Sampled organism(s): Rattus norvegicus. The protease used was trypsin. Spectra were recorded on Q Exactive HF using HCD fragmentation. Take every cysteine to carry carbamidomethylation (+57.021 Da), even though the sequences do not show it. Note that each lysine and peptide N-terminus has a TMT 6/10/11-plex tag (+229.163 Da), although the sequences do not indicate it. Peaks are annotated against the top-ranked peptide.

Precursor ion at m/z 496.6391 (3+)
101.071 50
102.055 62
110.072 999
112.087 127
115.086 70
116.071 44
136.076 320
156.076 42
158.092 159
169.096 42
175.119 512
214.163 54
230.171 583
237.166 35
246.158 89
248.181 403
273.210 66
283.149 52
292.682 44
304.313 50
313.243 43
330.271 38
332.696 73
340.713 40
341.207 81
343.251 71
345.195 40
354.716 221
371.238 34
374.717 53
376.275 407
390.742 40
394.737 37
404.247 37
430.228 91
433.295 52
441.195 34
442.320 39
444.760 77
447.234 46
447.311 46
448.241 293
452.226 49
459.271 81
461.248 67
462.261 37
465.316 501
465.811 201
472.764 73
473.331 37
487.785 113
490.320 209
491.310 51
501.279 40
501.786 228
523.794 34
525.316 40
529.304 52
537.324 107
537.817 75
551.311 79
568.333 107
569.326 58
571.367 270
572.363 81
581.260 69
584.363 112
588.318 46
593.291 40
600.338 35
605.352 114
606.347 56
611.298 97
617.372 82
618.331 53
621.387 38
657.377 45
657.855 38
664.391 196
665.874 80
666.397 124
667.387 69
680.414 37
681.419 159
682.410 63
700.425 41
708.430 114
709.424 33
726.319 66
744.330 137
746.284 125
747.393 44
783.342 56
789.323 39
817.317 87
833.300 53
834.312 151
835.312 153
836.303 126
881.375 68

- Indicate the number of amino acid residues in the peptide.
  11 amino acid residues.

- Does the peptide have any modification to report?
  No, none to report.

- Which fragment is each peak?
  175.119,y1 +R
371.238,y3 +PV
584.363,y5 +GR
292.682,y5 2+
681.419,y6 +P
341.207,y6 2+
390.742,y7 2+ +V
459.271,y8 2+ +H
523.794,y9 2+ +E
343.251,b1 +L
442.320,b2 +V
571.367,b3 +E
708.430,b4 +H
354.716,b4 2+
404.247,b5 2+ +V
158.092,y1-NH3
664.391,y6-NH3
332.696,y6-NH3 2+
102.055,E immonium
110.072,H immonium
112.087,R-NH3 immonium
230.171,intact tag

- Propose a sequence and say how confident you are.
  1. LVEHVPGRPVR (0.99)

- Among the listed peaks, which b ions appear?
  b1, b2, b3, b4 and b5.

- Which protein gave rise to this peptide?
  Basement membrane-specific heparan sulfate proteoglycan core protein (Lama1, D4A409), residues 59 to 69.

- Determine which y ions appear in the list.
  y1, y3, y5, y6, y7, y8 and y9.